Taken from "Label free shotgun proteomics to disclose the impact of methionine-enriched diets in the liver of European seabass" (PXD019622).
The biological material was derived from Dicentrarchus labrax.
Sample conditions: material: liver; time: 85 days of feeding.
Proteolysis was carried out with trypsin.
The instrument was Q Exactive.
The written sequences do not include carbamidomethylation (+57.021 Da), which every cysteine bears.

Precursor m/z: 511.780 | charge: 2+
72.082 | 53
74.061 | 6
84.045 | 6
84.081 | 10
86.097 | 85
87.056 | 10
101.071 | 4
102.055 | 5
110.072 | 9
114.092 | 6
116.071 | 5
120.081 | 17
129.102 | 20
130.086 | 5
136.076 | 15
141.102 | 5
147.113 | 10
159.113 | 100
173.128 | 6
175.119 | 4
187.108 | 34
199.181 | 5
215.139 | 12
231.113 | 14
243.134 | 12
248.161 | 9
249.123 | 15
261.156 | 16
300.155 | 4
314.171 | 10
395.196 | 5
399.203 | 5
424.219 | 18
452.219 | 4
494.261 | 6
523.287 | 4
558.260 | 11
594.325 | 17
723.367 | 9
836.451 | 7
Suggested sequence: SVIEAVYNK
Certainty: firm, 99%
Runners-up: n/a
PTMs: none
Matched intensity: 77%
Bond coverage: 7 of 8
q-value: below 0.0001
Observed mass: 1021.545 Da
Residues whose order the peaks leave open: S1-V2
Ion assignments: 147.11 (y1), 261.16 (y2), 424.22 (y3), 523.29 (y4), 594.33 (y5), 723.37 (y6), 836.45 (y7), 187.11 (b2), 129.10 (y1-H2O), 130.09 (y1-NH3), 159.11 (a2), 215.14 (IE-CO internal), 243.13 (IE internal), 300.16 (EAV internal), 314.17 (IEA internal), 72.08 (imm. V), 84.05 (imm. E-H2O), 84.08 (imm. K-NH3), 86.10 (imm. L/I), 87.06 (imm. N), 102.06 (imm. E), 136.08 (imm. Y)